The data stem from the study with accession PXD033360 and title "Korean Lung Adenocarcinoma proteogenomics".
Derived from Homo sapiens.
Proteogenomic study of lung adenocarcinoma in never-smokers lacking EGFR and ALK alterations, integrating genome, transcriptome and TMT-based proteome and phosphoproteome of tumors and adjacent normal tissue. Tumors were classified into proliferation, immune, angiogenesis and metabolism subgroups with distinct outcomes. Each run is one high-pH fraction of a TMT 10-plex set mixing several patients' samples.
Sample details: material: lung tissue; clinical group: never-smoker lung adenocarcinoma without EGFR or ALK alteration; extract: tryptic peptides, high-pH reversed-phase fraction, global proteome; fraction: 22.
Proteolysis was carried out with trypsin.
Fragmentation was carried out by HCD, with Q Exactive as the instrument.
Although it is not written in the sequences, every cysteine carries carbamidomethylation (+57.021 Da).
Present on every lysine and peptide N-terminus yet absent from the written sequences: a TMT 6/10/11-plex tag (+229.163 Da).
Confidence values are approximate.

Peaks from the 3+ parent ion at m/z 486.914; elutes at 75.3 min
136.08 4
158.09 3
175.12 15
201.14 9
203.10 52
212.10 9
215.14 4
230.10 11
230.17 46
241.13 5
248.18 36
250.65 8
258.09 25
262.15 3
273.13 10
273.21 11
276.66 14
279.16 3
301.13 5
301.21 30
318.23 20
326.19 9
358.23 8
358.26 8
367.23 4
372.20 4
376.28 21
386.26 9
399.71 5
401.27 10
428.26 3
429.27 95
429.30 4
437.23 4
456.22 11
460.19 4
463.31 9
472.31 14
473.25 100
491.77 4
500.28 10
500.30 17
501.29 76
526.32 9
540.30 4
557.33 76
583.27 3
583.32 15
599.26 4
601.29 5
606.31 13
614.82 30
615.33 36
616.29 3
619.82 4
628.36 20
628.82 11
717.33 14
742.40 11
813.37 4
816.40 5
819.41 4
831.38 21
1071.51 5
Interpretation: AQAGANTRPCPS
Match probability: 0.99
Modifications: only the fixed ones
Formula: C56[13C]4H100N19[15N]O20S
Calculated mass: 1457.7248 Da
Intensity explained: 45%
Cleavages seen: 9 of 11
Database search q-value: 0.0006
Organism: Homo sapiens
Neutral mass: 1457.720 Da
Stretches of unproven order: P9-C10, P11-S12
Explained peaks: 203.10 (y2 +PS), 460.19 (y4 +PC), 616.29 (y5 +R), 717.33 (y6 +T), 831.38 (y7 +N), 301.21 (b1 +A), 429.27 (b2 +Q), 500.30 (b3 +A), 557.33 (b4 +G), 628.36 (b5 +A), 742.40 (b6 +N), 500.28 (b8 2+ +TR), 628.82 (b10 2+ +PC), 599.26 (y5-NH3), 813.37 (y7-H2O), 540.30 (b4-NH3), 491.77 (b8-NH3 2+), 619.82 (b10-H2O 2+), 273.21 (a1), 401.27 (a2), 472.31 (a3), 372.20 (int(NTR)), 230.17 (intact tag)